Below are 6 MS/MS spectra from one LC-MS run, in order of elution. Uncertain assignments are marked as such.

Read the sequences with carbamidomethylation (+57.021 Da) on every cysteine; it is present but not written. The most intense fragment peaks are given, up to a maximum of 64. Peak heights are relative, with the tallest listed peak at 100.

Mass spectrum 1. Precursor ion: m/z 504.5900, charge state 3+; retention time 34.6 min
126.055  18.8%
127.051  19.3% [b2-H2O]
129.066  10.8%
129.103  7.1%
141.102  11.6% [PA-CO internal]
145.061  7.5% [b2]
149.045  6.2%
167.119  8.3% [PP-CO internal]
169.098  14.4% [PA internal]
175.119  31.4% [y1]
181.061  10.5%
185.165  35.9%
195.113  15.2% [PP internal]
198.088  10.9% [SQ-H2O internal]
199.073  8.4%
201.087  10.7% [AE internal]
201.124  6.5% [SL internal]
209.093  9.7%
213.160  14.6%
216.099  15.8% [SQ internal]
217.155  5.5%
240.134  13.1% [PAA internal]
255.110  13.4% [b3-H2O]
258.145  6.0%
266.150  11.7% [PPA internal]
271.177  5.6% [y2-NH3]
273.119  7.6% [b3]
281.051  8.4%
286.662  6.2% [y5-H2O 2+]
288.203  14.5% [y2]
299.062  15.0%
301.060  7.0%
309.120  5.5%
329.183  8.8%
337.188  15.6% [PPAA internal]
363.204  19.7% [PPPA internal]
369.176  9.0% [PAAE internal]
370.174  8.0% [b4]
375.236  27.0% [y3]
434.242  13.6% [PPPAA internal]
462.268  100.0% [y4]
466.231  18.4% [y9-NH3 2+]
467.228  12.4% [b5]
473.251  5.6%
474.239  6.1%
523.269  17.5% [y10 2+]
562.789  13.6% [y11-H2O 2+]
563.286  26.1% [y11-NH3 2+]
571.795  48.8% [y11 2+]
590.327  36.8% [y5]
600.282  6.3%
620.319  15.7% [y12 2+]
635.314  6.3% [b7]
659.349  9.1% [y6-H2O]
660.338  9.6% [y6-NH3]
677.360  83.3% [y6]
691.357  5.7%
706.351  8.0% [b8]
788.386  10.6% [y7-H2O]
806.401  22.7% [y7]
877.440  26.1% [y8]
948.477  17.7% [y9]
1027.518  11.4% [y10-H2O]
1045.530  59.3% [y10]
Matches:
1) GSQPPPAAESQSSLR: confident
PTMs: none; Molecular formula: C62H102N20O24; Cleavages seen: 13 of 14; Species: Homo sapiens; Stretches of unproven order: G1-S2

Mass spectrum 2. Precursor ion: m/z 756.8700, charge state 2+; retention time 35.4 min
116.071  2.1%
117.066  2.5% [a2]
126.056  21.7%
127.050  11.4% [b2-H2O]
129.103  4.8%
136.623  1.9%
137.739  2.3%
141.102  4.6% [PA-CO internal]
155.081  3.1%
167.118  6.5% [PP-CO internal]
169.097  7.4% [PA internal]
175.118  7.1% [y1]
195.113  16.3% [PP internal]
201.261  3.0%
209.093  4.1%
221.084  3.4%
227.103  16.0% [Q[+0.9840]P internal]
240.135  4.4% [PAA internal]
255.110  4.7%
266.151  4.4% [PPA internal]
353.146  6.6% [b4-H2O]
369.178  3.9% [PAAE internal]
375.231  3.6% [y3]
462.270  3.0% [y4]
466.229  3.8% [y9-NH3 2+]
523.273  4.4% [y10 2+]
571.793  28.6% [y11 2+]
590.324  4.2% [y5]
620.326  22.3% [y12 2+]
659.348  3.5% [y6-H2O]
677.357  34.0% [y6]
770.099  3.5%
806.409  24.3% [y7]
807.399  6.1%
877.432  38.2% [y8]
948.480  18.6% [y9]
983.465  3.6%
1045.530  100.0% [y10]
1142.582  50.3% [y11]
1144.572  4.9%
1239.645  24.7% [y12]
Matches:
1) GSQ[+0.9840]PPPAAESQSSLR: tentative
2) GSQPPPAAESQSSLR via the M+1 peak: tentative
A deamidated peptide is hard to tell from a heavier isotope of the unmodified one.
Species: Homo sapiens

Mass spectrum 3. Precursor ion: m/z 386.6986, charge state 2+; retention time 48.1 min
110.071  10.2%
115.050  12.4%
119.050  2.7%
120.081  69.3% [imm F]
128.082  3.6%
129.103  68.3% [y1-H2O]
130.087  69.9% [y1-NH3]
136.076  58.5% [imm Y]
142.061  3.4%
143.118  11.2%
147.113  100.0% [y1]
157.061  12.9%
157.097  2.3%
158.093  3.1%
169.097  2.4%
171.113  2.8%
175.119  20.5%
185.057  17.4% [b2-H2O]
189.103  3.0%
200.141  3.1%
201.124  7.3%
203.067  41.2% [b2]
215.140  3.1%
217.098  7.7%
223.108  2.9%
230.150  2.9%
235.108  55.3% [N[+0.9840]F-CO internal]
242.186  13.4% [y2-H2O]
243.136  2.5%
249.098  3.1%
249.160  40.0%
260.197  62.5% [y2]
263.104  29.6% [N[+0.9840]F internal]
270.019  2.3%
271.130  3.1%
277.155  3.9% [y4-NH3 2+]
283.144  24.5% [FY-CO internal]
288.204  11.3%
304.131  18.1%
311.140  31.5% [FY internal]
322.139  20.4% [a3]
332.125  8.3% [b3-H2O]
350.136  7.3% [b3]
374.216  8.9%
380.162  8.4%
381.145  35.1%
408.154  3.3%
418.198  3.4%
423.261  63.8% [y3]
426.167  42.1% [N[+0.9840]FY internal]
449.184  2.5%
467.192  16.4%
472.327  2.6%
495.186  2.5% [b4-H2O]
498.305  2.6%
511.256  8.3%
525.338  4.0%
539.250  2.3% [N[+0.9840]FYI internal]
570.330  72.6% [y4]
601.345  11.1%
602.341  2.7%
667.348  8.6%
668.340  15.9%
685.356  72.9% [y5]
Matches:
1) SN[+0.9840]FYIK: confident
PTMs: deamidation on N2; Molecular formula: C37H53N7O11; Cleavages seen: 5 of 5; Stretches of unproven order: none

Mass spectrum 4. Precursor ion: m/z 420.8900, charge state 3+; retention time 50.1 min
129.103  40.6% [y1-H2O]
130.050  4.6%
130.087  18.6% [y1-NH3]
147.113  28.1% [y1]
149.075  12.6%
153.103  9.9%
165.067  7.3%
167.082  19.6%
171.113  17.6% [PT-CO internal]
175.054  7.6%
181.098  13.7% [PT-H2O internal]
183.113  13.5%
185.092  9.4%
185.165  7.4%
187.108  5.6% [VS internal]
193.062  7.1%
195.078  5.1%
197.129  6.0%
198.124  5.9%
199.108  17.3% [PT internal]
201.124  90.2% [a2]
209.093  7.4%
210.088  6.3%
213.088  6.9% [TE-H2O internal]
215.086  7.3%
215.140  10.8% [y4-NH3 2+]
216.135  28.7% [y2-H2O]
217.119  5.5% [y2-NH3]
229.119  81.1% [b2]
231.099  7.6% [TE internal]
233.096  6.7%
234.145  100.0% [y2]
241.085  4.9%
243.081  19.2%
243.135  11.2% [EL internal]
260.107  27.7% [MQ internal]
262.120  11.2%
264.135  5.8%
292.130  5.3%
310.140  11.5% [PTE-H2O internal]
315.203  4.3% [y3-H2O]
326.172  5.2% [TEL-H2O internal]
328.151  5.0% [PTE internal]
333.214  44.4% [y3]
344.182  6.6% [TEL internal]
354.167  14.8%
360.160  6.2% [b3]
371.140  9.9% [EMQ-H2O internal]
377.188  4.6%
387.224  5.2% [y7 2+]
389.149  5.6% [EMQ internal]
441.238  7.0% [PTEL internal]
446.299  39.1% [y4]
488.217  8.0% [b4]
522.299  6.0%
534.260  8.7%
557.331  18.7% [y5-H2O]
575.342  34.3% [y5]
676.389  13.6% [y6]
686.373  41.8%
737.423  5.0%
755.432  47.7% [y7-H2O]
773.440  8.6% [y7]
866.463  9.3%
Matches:
1) VEMQPTELVSK: confident
PTMs: none; Molecular formula: C54H93N13O19S; Cleavages seen: 9 of 10; Species: Homo sapiens; Stretches of unproven order: V1-E2

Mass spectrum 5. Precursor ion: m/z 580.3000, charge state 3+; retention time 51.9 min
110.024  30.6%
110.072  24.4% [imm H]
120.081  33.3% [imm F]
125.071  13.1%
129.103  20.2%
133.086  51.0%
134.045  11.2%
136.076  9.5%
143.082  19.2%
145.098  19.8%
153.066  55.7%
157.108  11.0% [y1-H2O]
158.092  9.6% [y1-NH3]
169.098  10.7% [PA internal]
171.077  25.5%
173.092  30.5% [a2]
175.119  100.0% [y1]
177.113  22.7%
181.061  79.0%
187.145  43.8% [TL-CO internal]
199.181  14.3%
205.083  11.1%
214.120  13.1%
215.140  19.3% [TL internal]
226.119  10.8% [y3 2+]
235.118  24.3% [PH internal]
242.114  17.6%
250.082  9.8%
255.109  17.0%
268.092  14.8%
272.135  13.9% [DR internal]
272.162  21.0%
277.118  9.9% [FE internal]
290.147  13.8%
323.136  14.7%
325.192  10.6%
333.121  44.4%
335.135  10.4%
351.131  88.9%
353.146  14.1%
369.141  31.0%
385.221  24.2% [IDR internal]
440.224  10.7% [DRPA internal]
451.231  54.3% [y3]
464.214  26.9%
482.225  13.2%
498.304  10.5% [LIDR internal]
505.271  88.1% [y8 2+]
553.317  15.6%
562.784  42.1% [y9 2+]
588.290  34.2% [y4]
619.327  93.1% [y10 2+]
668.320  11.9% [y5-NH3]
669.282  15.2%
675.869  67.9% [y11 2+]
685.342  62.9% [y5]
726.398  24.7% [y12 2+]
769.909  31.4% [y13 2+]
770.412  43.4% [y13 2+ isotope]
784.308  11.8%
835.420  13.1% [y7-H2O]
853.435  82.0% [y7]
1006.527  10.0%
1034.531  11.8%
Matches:
1) Q[+0.9840]ASTLIDRPAPHFER: fairly confident
PTMs: deamidation on Q1; Molecular formula: C76H119N23O24; Cleavages seen: 11 of 14; Species: Homo sapiens; Stretches of unproven order: Q1-A2, P9-A10, F13-E14

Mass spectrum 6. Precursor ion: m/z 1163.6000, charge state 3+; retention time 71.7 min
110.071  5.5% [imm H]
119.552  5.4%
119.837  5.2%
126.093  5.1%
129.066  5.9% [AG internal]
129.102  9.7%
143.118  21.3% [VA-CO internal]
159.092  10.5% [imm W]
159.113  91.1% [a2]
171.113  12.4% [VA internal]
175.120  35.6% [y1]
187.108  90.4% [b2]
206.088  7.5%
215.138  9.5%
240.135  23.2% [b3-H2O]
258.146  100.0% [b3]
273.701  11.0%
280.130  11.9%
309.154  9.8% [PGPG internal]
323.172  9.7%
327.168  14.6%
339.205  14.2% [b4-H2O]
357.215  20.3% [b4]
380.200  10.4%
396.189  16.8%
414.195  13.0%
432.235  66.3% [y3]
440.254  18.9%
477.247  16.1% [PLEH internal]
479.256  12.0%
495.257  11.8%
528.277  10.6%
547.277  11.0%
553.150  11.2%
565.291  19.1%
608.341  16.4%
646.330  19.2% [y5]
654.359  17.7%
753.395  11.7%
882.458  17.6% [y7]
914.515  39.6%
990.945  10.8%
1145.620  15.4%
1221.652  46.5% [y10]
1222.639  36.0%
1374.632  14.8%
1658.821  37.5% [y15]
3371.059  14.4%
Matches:
1) SVAVSSIAGSTELLVTWQPGPGEPLEHVVDWAR via the M+1 peak: fairly confident
PTMs: none; Molecular formula: C157H243N41O49; Cleavages seen: 9 of 32; Species: Homo sapiens; Stretches of unproven order: S1-V2, S5-Q18, P19-E23, P24-E26, H27-V28, V29-D30, W31-A32

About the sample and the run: Sample origin: Homo sapiens. Protease: trypsin. The technique used to fragment the peptides was HCD.